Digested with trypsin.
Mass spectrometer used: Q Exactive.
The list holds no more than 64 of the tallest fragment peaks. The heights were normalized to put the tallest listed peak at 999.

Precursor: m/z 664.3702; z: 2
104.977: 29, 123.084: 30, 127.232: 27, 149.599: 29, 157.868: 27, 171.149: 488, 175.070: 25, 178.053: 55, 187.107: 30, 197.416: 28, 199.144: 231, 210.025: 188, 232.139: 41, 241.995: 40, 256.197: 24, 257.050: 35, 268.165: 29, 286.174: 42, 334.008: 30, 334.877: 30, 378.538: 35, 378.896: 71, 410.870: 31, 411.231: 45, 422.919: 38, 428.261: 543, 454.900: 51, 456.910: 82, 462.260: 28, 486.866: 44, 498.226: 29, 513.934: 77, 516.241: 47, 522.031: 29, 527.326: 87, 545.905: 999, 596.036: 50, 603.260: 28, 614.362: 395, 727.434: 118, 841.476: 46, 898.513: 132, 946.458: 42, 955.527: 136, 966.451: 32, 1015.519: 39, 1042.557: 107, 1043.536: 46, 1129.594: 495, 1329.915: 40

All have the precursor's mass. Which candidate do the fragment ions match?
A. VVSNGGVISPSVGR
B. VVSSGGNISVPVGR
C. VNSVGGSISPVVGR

B - VVSSGGNISVPVGR. Matched b and y ions by option: 5 for A, 12 for B and 4 for C.

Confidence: 0.99
Fragment matches: 428.261 -> y4, 1129.594 -> y12, 171.149 -> a2, 614.362 -> y6, 199.144 -> b2, 955.527 -> y10, 898.513 -> y9, 727.434 -> y7, 1042.557 -> y11, 527.326 -> y5, 841.476 -> y8, 411.231 -> y4-NH3, 286.174 -> b3, 232.139 -> y2, 187.107 -> int VS, 268.165 -> b3-H2O, 175.070 -> int SS